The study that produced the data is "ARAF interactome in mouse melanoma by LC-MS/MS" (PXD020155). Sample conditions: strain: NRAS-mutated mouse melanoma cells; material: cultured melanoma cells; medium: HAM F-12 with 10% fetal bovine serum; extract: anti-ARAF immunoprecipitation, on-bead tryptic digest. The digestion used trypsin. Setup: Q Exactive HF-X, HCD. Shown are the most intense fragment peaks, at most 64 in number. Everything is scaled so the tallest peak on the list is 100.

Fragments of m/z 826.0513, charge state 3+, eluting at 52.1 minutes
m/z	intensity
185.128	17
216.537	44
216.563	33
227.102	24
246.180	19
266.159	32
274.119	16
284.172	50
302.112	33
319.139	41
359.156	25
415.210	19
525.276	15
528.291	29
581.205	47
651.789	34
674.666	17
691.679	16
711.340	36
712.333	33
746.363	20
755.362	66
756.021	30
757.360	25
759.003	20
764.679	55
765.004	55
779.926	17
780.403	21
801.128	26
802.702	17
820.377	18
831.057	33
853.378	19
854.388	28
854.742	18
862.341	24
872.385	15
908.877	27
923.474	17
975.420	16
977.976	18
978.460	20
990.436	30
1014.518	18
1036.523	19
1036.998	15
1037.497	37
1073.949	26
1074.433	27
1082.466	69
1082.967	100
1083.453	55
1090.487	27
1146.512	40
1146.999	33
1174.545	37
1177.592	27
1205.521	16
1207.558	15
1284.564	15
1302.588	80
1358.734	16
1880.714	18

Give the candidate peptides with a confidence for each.
ALKGQYNFDHPDAFDNDLMHK
Posterior probability: 99%

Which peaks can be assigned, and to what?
{"1082.967": "y18++ isotope", "1302.588": "y11", "1082.466": "y18++", "284.172": "y2", "1146.512": "y19++", "1174.545": "b10", "1037.497": "b9", "651.789": "y11++", "266.159": "y2-H2O", "528.291": "y4", "854.388": "y7-H2O", "908.877": "b16-NH3++", "1090.487": "y9", "1073.949": "y18-NH3++", "757.360": "y6", "415.210": "y3", "820.377": "precursor-NH3+++", "185.128": "b2", "1205.521": "y10", "1284.564": "y11-H2O", "872.385": "y7"}

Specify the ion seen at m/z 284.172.
Ion y2 is the peak at m/z 284.172: the last 2 residues (HK), charge 1+.

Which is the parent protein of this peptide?
Uridine-cytidine kinase 1 (Uck1, P52623), residues 79 to 99.

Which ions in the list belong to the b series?
b2, b9 and b10.

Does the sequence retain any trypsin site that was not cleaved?
1 in total, after K3.